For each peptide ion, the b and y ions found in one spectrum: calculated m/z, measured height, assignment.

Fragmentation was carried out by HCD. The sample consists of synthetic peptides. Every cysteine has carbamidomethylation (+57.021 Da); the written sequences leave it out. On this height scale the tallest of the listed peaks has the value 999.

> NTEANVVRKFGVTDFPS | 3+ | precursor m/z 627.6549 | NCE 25
203.103; 999 y2
216.098; 200 b2
345.140; 30 b3
350.171; 70 y3
416.178; 40 b4
530.221; 30 b5
629.289; 40 b6
658.359; 10 b12^2
708.883; 20 b13^2
728.357; 30 b7
733.394; 30 y13^2
766.397; 200 b14^2
768.912; 160 y14^2
833.433; 410 y15^2
839.931; 420 b15^2
883.957; 70 y16^2
884.458; 90 b8

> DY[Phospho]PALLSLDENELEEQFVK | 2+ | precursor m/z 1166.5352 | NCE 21
147.113; 50 y1
246.181; 60 y2
359.064; 60 b2
393.250; 70 y3
527.154; 240 b4
640.238; 539 b5
650.351; 80 y5
753.322; 699 b6
779.393; 90 y6
840.354; 60 b7
953.438; 170 b8
987.507; 999 y17^2
1135.563; 60 y9
1379.633; 270 y11
1492.717; 160 y12
1579.749; 490 y13
1692.833; 160 y14

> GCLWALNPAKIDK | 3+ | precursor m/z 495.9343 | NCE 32
147.113; 250 y1
218.059; 999 b2
262.140; 150 y2
331.143; 140 b3
336.208; 180 y6^2
375.224; 150 y3
393.229; 140 y7^2
449.771; 80 y8^2
485.290; 170 y9^2
503.319; 130 y4
517.223; 50 b4
574.356; 80 y5
578.330; 290 y10^2
588.260; 40 b5
634.872; 160 y11^2
671.409; 949 y6
714.887; 70 y12^2
785.452; 450 y7
898.536; 370 y8
969.573; 490 y9
1155.652; 20 y10

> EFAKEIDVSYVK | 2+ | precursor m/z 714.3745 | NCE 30
147.113; 870 y1
246.181; 548 y2
277.118; 226 b2
409.245; 129 y3
496.277; 226 y4
540.800; 161 y9^2
576.319; 419 y10^2
595.345; 483 y5
649.853; 580 y11^2
710.372; 193 y6
823.456; 677 y7
833.404; 161 b7
952.499; 999 y8
1019.504; 161 b9
1080.594; 483 y9
1151.631; 451 y10
1182.568; 161 b10

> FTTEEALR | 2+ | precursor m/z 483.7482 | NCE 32
175.119; 100 y1
249.123; 140 b2
288.203; 30 y2
359.240; 140 y3
359.690; 20 y6^2
488.283; 300 y4
617.325; 280 y5
718.373; 999 y6
819.421; 330 y7

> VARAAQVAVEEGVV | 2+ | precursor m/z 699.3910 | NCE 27
118.086; 60 y1
171.113; 60 b2
217.155; 160 y2
274.176; 70 y3
327.214; 20 b3
348.711; 60 b7^2
384.230; 360 b8^2
398.251; 30 b4
403.219; 90 y4
433.764; 390 b9^2
469.288; 60 b5
498.285; 480 b10^2
532.261; 80 y5
562.807; 410 b11^2
591.317; 949 b12^2
597.347; 160 b6
631.330; 30 y6
640.852; 100 b13^2
696.415; 380 b7
702.367; 30 y7
767.452; 589 b8
866.521; 999 b9
995.563; 370 b10
1124.606; 260 b11
1181.627; 909 b12
1280.696; 60 b13

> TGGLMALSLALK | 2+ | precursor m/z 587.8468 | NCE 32
147.113; 140 y1
159.076; 300 b2
216.098; 919 b3
260.197; 140 y2
329.182; 250 b4
331.234; 130 y3
423.760; 30 y8^2
444.318; 90 y4
460.222; 70 b5
531.260; 30 b6
531.350; 270 y5
644.434; 390 y6
715.471; 839 y7
846.512; 999 y8
959.596; 90 y9
1016.617; 180 y10
1073.639; 100 y11

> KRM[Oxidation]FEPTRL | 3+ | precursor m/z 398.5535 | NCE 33
243.655; 120 y4^2
285.203; 10 b2
288.203; 30 y2
290.157; 20 b4^2
354.679; 30 b5^2
389.251; 150 y3
486.303; 999 y4
533.279; 30 y8^2
579.307; 10 b4
615.346; 40 y5
708.350; 10 b5
762.414; 10 y6

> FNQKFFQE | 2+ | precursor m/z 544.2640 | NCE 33
148.060; 999 y1
262.119; 926 b2
390.177; 385 b3
423.187; 219 y3
518.272; 489 b4
665.341; 822 b5
698.351; 645 y5
812.409; 624 b6
826.409; 531 y6
940.468; 500 b7

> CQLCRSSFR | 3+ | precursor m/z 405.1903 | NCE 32
175.119; 460 y1
289.096; 120 b2
322.187; 70 y2
326.680; 170 y5^2
406.695; 699 y6^2
409.219; 140 y3
463.237; 999 y7^2
496.251; 270 y4
527.267; 380 y8^2

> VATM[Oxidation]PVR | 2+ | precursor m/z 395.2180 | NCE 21
171.113; 446 b2
175.119; 61 y1
259.641; 46 y4^2
272.160; 92 b3
310.165; 953 y5^2
345.684; 184 y6^2
371.240; 630 y3
518.276; 230 y4
619.323; 999 y5
690.360; 476 y6